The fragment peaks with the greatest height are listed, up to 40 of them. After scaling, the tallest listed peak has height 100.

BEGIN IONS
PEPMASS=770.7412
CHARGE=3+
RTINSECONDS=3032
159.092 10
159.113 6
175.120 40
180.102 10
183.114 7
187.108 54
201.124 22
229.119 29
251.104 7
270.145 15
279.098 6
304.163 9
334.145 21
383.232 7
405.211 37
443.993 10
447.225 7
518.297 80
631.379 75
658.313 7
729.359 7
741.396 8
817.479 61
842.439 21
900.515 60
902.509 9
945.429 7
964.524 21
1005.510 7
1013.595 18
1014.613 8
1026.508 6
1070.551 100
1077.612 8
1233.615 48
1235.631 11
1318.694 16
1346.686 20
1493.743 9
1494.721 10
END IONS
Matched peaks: y1+ +R = 175.120 | y2+ +E = 304.163 | y3+ +T = 405.211 | y4+ +L = 518.297 | y5+ +I = 631.379 | y6+ +K[+58.0055] = 817.479 | y7+ +M[+15.9949] = 964.524 | y8+ +L = 1077.612 | b2+ +LD = 229.119 | b7+ = 741.396 | b10+ +LTD = 1070.551 | b11+ +Y = 1233.615 | b12+ +L = 1346.686 | b13+ +M[+15.9949] = 1493.743 | y7-CH4SO+ = 900.515 | a2+ = 201.124 | internal-DY-CO = 251.104 | internal-DY = 279.098 | internal-M[+15.9949]K[+58.0055] = 334.145
Proposed peptides:
  LDLAGRDLTDYLM[+15.9949]K[+58.0055]ILTER | 0.75
Precursor neutral mass: 2309.202 Da

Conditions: The sample analysed here came from Homo sapiens. Experimental condition: material: primary hepatic stellate cells; treatment: vehicle (PBS); time: 1 h; extract: anti-His tag co-immunoprecipitation. The sample was digested using trypsin. Note that the data were acquired on Orbitrap Fusion with HCD fragmentation.